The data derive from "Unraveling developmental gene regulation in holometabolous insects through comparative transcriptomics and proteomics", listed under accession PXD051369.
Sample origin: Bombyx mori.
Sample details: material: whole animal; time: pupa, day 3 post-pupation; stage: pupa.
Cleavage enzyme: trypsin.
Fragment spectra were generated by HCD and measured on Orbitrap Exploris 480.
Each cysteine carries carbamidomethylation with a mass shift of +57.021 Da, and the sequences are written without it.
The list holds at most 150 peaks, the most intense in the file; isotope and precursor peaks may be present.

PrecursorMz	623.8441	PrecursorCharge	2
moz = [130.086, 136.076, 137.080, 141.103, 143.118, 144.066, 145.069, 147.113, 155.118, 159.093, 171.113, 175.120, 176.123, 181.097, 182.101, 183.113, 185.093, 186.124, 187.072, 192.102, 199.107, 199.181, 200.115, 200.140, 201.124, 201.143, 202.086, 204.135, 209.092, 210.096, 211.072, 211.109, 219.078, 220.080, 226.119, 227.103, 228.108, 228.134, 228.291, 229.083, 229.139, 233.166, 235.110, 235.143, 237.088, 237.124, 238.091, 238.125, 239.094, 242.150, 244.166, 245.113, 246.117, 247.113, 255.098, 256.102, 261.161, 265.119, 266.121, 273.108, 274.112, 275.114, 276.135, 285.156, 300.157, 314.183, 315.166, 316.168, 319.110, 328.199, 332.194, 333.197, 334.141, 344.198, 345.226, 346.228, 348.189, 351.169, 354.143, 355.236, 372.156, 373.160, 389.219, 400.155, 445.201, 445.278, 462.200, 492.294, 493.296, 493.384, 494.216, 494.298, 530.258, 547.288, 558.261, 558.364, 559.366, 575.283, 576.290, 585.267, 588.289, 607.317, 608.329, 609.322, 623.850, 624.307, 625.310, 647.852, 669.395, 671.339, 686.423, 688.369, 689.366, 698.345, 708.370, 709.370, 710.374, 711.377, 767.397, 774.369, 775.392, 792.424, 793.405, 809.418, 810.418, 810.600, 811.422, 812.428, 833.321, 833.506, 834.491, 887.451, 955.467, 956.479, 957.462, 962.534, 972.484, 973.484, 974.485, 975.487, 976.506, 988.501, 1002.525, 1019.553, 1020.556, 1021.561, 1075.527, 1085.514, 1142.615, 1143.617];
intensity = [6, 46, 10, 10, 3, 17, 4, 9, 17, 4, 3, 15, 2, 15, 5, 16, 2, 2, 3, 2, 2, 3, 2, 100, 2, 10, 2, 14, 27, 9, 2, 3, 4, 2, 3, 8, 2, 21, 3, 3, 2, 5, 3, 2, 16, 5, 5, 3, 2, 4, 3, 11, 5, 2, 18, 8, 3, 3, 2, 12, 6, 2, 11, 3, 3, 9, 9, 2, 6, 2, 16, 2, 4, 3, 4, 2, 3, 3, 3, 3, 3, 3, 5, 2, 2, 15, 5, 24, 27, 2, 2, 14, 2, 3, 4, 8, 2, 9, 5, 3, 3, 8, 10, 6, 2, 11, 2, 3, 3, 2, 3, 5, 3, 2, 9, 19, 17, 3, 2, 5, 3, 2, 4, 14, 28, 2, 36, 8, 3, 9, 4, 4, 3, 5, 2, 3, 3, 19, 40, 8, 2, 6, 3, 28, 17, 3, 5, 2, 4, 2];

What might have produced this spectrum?
NIGEFQLIQGK
Probability: 0.99

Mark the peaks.
y1-NH3+ 130.086
y1+ 147.113
y2-H2O+ 186.124
a2+ 200.140
a2+ isotope 201.143
y2+ 204.135
b2-NH3+ 211.109
b2+ 228.134
b2+ isotope 229.139
b3+ 285.156
internal IGE 300.157
y3-H2O+ 314.183
y3-NH3+ 315.166
y3-NH3+ isotope 316.168
y3+ 332.194
y3+ isotope 333.197
internal GEF 334.141
internal QLI 355.236
internal FQL 389.219
y4+ 445.278
internal GEFQ 462.200
y5+ 558.364
y5+ isotope 559.366
y6-NH3+ 669.395
y6+ 686.423
y8+ 962.534
y9-NH3+ 1002.525
y9+ 1019.553
y9+ isotope 1020.556
y9+ 2nd isotope 1021.561

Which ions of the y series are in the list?
y1, y2, y3, y4, y5, y6, y8 and y9.

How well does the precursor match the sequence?
+1.5 ppm, based on a calculated m/z of 623.8431.

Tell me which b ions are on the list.
b2 and b3.

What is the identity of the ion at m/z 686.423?
The ion y6+ accounts for m/z 686.423: the last 6 residues (QLIQGK), charge 1+.